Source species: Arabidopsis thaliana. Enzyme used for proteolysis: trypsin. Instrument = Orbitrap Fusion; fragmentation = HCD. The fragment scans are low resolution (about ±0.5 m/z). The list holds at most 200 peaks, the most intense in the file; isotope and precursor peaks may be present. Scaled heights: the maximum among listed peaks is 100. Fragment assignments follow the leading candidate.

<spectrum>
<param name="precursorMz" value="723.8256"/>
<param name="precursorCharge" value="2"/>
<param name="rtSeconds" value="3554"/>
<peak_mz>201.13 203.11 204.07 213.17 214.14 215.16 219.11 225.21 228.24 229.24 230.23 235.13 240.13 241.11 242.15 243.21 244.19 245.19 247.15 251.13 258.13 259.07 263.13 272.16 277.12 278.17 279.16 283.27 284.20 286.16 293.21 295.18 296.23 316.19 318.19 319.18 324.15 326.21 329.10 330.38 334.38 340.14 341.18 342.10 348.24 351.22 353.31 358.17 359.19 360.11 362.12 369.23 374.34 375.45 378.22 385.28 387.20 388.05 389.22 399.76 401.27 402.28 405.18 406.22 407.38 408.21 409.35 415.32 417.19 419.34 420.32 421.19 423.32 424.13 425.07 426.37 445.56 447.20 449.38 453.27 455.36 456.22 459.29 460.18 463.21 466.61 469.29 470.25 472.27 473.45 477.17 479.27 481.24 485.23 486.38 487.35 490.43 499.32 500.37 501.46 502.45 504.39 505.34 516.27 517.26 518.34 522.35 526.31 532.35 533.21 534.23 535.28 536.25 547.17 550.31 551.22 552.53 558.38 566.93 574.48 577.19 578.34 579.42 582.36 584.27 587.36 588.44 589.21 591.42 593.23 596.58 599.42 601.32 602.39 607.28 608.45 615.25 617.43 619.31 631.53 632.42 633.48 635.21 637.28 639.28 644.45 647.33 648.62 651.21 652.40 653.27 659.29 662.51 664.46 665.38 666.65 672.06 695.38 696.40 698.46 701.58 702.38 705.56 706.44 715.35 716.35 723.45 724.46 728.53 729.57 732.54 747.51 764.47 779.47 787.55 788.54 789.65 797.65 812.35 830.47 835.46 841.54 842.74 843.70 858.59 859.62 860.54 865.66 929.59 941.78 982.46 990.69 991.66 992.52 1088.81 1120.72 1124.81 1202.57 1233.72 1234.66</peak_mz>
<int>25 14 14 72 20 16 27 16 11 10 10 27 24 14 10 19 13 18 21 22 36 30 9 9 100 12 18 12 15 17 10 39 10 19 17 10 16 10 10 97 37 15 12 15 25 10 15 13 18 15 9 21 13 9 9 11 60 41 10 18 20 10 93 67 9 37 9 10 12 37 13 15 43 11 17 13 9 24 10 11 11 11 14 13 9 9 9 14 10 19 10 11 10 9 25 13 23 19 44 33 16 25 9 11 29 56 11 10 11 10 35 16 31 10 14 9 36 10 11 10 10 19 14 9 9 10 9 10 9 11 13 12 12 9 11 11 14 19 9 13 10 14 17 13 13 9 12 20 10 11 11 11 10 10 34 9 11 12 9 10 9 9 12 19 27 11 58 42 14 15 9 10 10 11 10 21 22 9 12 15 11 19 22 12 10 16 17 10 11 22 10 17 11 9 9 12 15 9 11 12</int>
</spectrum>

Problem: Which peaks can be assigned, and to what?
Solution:
mz,ion
295.18,y2 +EM[Oxidation]
423.32,y3 +Q
552.53,y4 +E
715.35,y5 +Y
830.47,y6 +D
929.59,y7 +V
201.13,b2 +LS
348.24,b3 +F
518.34,b5 +VA
617.43,b6 +V
732.54,b7 +D
330.38,b3-H2O
500.37,b5-H2O
419.34,a4
424.13,y3 isotope
716.35,y5 isotope

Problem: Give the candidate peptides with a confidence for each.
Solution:
1) LSFVAVDYEQEM[Oxidation] (99%)

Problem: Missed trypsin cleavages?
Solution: None were missed.

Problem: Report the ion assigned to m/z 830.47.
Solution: The signal at m/z 830.47 is annotated y6: the last 6 residues (DYEQEM), charge 1+.